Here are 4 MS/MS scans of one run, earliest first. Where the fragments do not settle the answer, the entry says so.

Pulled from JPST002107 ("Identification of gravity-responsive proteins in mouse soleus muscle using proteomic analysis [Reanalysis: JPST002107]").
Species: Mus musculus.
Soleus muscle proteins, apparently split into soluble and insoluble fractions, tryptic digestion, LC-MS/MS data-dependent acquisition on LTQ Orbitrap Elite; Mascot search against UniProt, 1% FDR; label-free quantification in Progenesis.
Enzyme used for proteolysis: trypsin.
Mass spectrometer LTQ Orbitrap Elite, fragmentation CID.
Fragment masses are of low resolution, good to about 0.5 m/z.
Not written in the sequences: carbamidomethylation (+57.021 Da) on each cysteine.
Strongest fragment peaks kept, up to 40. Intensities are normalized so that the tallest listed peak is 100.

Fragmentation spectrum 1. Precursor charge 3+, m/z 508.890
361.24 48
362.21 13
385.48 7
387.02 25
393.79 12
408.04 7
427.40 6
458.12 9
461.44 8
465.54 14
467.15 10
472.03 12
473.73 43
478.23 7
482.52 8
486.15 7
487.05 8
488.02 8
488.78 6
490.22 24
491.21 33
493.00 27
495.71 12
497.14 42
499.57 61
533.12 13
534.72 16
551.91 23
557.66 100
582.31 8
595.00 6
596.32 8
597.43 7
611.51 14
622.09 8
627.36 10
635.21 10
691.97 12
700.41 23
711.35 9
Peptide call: unknown

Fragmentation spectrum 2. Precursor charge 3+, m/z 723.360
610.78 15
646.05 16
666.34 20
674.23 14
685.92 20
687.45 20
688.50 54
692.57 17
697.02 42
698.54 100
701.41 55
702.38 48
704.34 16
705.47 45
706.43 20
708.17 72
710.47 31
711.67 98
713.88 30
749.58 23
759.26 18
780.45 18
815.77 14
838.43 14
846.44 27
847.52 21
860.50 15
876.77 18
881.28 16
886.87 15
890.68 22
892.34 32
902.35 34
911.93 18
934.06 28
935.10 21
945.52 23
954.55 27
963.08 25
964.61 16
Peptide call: unidentified

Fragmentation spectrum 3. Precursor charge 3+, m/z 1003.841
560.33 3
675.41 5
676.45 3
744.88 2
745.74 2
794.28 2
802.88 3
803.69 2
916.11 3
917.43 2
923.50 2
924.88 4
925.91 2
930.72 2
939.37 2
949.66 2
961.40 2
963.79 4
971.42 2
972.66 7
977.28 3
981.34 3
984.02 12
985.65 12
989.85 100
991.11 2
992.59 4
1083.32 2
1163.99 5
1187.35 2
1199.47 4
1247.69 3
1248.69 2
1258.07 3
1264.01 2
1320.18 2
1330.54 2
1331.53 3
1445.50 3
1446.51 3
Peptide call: not identified

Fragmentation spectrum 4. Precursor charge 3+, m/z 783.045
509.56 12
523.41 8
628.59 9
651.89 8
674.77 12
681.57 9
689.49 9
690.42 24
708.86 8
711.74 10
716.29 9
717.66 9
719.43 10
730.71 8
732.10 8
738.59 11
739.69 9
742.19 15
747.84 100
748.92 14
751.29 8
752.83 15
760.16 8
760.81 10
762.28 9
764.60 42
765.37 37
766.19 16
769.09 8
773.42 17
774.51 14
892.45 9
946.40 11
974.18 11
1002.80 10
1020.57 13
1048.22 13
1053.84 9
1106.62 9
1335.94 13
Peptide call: none found